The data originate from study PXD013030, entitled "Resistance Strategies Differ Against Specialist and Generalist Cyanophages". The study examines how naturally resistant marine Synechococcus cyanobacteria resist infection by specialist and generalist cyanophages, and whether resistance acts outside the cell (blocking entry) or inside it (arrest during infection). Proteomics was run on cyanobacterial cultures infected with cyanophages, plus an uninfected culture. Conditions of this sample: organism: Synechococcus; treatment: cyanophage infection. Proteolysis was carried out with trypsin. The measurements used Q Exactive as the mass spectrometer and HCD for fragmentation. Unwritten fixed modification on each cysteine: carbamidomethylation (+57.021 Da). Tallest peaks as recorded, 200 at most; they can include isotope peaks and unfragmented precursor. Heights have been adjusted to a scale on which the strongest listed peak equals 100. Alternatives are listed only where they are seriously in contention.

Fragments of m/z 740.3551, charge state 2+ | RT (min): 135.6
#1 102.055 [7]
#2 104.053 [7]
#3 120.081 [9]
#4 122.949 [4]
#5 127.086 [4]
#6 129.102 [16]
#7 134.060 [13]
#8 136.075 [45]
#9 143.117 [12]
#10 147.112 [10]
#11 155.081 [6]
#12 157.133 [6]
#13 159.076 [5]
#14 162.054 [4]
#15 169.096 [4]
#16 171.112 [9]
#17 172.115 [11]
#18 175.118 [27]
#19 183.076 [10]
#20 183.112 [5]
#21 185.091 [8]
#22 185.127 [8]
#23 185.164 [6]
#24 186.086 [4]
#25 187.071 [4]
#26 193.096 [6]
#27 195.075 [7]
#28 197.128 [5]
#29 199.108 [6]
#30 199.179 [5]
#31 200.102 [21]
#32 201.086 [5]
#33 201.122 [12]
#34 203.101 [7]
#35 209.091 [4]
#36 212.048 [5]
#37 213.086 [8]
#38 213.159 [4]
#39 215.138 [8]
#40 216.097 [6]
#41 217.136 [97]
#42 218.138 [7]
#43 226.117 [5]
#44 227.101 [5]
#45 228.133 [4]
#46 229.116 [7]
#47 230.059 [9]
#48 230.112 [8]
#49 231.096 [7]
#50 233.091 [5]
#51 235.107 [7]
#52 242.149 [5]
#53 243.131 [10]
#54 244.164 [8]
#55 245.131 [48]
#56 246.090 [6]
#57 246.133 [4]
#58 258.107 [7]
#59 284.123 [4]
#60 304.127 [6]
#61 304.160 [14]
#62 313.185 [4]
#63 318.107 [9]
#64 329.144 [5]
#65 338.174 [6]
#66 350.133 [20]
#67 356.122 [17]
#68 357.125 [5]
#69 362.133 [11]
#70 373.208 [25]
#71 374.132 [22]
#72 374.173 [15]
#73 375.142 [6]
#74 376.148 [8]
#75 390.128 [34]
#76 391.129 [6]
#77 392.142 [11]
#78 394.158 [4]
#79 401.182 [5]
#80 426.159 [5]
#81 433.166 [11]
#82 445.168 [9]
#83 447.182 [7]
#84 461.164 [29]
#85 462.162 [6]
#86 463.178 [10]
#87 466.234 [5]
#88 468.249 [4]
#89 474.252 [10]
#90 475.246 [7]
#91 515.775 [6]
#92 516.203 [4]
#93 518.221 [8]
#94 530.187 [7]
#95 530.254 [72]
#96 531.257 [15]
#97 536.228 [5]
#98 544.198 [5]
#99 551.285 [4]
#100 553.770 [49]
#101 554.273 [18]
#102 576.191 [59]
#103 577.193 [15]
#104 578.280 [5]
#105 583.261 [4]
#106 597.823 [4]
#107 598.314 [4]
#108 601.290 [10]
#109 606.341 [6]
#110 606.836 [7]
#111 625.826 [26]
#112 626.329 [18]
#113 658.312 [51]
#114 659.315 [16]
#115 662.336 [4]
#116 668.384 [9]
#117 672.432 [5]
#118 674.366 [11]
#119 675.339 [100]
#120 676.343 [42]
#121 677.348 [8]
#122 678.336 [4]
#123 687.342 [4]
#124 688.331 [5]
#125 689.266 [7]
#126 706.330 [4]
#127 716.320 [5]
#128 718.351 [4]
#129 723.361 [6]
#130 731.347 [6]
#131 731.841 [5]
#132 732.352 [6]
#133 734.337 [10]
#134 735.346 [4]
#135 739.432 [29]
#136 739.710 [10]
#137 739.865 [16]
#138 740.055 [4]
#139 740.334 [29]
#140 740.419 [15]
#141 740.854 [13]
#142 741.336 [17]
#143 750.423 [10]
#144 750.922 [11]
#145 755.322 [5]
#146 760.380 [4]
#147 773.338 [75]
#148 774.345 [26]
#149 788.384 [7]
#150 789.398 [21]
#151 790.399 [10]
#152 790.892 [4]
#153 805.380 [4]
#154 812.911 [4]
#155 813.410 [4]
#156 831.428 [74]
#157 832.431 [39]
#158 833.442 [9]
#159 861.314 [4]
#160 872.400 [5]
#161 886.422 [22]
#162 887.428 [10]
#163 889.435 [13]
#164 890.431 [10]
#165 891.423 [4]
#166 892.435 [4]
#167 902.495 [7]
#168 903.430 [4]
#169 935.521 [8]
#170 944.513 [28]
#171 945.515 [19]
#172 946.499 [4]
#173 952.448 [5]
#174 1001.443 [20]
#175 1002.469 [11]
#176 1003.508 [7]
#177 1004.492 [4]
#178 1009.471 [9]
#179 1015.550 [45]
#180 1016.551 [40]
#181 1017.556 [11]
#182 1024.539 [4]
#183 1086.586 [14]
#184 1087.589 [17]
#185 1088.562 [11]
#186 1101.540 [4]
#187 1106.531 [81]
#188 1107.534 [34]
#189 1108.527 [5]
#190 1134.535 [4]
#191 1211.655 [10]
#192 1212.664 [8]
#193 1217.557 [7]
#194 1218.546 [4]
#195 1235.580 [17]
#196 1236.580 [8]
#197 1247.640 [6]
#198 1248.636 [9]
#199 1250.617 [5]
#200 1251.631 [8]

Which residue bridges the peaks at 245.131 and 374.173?
A gap of 129.042 fits glutamate (E), residue mass 129.043.

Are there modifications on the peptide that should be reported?
No reportable modification.

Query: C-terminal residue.
Lysine, written K.

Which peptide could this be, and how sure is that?
MIEPGYDSLTPEK, 0.99

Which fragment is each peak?
- 102.055: imm(E)
- 104.053: imm(M)
- 129.102: y1-H2O
- 136.075: imm(Y)
- 147.112: y1
- 217.136: a2
- 218.138: a2+i
- 245.131: b2
- 246.133: b2+i
- 284.123: int(EPG)
- 373.208: y3
- 374.173: b3
- 447.182: int(EPGY)
- 474.252: y4
- 553.770: y10²⁺
- 554.273: y10²⁺+i
- 674.366: y6
- 731.347: precursor-H2O²⁺
- 789.398: y7
- 790.399: y7+i
- 952.448: y8
- 1009.471: y9
- 1106.531: y10
- 1107.534: y10+i
- 1217.557: y11-H2O
- 1218.546: y11-NH3
- 1235.580: y11
- 1236.580: y11+i

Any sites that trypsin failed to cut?
The peptide contains none.

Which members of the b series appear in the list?
b2 and b3.